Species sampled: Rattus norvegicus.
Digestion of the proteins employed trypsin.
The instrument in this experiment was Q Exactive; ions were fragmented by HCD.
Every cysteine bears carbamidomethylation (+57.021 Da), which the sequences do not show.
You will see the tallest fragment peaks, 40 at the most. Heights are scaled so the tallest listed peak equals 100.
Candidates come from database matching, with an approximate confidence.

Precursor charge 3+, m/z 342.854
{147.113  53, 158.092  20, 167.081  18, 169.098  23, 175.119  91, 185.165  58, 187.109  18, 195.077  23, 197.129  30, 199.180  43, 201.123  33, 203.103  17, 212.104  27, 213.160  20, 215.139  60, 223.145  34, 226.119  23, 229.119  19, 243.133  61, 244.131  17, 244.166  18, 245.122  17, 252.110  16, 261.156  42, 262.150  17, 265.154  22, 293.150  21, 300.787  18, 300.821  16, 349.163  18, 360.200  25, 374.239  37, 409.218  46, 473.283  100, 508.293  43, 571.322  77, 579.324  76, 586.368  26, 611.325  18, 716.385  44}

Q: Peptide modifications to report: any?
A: No, nothing to report.

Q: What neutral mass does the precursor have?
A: The value is 1025.540 Da, the product of (m/z − 1.00728) and 3.

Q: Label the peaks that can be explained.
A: y1 (175.119), y5 (579.324), y3 (409.218), y6 (716.385), y4 (508.293), b2 (197.129), y1-17 (158.092), int. PNH (349.163), y2-17 (245.122), y2 (262.150)

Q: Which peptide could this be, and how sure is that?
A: VPNHAVFSR (0.99)

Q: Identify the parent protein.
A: Inhibitor of carbonic anhydrase (Inhca, A0ABK0LXQ3), residues 712 to 720 (shared; other genes: 1).

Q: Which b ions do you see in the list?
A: b2.

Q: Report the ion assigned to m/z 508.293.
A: m/z 508.293, ion y4, the last 4 residues (VFSR), charge 1+.